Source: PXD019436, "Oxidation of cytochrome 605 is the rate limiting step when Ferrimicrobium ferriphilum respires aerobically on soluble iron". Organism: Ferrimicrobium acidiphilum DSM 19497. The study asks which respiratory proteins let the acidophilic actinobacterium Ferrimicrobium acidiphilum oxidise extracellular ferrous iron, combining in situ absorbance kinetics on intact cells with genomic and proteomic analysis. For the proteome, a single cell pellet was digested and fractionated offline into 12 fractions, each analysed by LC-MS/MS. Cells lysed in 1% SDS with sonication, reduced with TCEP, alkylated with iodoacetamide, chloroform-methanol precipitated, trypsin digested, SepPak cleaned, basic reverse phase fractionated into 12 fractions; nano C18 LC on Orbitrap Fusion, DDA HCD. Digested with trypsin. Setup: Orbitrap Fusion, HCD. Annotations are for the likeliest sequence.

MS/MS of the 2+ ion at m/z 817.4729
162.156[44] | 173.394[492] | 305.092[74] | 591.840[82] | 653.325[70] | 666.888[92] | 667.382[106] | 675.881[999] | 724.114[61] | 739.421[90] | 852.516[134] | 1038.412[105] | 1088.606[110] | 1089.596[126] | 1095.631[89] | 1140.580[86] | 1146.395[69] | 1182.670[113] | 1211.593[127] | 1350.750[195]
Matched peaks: {"675.881": "y13 2+", "1350.750": "y13", "852.516": "y7", "1182.670": "y11", "739.421": "y6", "1095.631": "y10", "591.840": "y11 2+"}
Interpretation: LGIPASGSVIHTLNVR
Confidence: 0.90
Mods: none
Elemental formula: C72H124N22O21
Calculated mass: 1632.9311 Da
Intensity explained: 52%
Cleavages seen: 5 of 15
Protein: Long-chain-fatty-acid--CoA ligase (FEAC_23600, A0A0D8FRX7)
Residues: 83-98
Organism: Ferrimicrobium acidiphilum
Precursor neutral mass: 1632.931 Da
Cleavage: one end was not made by the enzyme